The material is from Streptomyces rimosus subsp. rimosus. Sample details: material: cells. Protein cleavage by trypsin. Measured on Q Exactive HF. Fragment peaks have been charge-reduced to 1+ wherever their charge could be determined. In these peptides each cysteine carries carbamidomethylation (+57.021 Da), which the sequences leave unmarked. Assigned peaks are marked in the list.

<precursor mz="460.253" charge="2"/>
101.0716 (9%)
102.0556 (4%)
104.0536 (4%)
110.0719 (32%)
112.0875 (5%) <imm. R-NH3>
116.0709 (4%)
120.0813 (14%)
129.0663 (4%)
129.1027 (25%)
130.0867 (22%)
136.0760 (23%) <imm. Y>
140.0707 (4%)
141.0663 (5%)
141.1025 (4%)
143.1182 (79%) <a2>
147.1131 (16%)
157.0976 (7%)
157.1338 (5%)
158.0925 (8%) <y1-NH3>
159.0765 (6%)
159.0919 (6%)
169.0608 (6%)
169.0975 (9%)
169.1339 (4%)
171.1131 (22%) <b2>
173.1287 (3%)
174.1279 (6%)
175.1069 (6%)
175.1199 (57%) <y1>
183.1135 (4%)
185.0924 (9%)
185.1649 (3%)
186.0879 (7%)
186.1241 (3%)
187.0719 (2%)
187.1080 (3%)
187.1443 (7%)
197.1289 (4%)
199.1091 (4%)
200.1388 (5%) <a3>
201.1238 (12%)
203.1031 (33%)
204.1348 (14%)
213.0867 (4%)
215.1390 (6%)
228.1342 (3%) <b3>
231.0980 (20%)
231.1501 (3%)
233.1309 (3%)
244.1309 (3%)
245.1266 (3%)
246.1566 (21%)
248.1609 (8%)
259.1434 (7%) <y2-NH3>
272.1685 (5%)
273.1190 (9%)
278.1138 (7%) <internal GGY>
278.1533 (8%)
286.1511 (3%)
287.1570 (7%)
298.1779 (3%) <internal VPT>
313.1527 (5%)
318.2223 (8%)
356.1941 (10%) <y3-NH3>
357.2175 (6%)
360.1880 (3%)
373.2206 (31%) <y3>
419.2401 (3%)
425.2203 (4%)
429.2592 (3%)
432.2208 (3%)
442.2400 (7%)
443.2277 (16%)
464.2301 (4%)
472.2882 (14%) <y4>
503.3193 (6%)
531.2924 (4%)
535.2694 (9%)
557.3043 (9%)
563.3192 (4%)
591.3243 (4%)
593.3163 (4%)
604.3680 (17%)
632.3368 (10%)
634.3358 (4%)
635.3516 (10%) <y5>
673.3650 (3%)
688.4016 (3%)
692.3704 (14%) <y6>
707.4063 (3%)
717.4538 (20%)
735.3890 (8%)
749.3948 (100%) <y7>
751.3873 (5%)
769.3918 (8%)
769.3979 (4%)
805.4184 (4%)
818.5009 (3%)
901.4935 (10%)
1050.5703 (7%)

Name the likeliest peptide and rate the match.
GLGGYVPTR
Conf.: almost certain, 99%
Close rivals: none found

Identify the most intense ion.
m/z 749.3948 is assigned as y7, that is, the last 7 residues (GGYVPTR), charge 1+.

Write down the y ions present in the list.
y1, y3, y4, y5, y6 and y7.

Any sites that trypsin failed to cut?
No, none.